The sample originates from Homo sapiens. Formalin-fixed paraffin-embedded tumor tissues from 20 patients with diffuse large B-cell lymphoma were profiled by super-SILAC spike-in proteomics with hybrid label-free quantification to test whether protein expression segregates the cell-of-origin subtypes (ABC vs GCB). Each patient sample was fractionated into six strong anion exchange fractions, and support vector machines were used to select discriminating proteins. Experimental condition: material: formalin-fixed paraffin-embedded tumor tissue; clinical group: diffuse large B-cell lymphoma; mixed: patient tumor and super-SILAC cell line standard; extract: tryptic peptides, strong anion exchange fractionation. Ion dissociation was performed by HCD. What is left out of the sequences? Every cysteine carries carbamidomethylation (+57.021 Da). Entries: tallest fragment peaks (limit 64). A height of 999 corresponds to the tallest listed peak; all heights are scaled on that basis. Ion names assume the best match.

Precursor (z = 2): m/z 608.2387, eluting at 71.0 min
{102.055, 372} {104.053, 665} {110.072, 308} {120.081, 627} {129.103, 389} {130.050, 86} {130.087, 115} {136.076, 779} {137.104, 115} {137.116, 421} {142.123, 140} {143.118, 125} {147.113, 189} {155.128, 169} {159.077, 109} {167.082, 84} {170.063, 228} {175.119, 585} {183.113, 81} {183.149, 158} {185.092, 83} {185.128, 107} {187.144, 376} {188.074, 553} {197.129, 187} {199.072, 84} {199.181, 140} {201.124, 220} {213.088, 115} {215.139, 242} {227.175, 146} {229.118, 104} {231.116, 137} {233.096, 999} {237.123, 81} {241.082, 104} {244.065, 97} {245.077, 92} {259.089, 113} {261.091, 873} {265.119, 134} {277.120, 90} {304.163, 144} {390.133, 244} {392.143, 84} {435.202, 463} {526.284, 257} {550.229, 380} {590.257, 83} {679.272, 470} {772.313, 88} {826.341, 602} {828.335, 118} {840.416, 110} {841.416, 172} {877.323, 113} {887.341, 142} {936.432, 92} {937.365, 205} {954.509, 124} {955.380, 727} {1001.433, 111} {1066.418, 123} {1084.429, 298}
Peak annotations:
175.119 y1
304.163 y2
435.202 y3
550.229 y4
679.272 y5
826.341 y6
955.380 y7
1084.429 y8
261.091 b2
390.133 b3
937.365 y7-H2O
1066.418 y8-H2O
233.096 a2
245.077 int. ED
277.120 int. EF
392.143 int. FED
102.055 immonium E
104.053 immonium M
120.081 immonium F
Top hit: MEEFEDMER
Confidence in the match: 0.99
PTMs: none
Theoretical neutral mass: 1214.4584 Da
Share of listed intensity explained: 50%
Bond coverage: 8 of 8
Source protein: Gamma-interferon-inducible lysosomal thiol reductase (IFI30, P13284)
Organism: Homo sapiens
Observed mass: 1214.463 Da